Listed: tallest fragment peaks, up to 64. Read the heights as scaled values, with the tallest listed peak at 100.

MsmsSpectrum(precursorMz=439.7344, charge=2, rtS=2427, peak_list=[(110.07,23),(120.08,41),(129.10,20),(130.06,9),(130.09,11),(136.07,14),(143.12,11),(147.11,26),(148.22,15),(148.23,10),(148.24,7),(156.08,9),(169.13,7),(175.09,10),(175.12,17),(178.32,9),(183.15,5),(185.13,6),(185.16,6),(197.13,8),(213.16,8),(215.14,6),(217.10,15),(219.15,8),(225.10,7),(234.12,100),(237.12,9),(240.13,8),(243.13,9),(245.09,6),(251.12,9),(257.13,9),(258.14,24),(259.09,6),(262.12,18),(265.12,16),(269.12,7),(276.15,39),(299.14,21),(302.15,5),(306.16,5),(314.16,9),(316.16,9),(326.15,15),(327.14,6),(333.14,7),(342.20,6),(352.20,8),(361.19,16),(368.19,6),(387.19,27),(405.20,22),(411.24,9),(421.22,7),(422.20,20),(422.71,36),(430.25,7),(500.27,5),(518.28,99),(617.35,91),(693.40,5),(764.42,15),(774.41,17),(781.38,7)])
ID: NFVLEEK
Probability: 0.99
Competing matches: none
Modifications: none; Formula: C40H63N9O13; Calculated mass: 877.4545 Da; Error: -0.3 ppm
Fragment assignments:
m/z 147.11: y1
m/z 276.15: y2
m/z 405.20: y3
m/z 518.28: y4
m/z 617.35: y5
m/z 764.42: y6
m/z 262.12: b2
m/z 361.19: b3
m/z 129.10: y1-H2O
m/z 130.09: y1-NH3
m/z 258.14: y2-H2O
m/z 387.19: y3-H2O
m/z 500.27: y4-H2O
m/z 245.09: b2-NH3
m/z 234.12: a2
m/z 185.16: VL-CO internal
m/z 213.16: VL internal
m/z 215.14: LE-CO internal
m/z 243.13: LE internal
m/z 259.09: EE internal
m/z 342.20: VLE internal
m/z 120.08: immonium F

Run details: Species listed for the study: Yarrowia lipolytica and Rhodotorula toruloides. The sample: strain: IFO0880; material: cells; method: label-free data-dependent acquisition, Orbitrap Fusion Lumos. Digested with trypsin. Tandem mass spectra were obtained by HCD.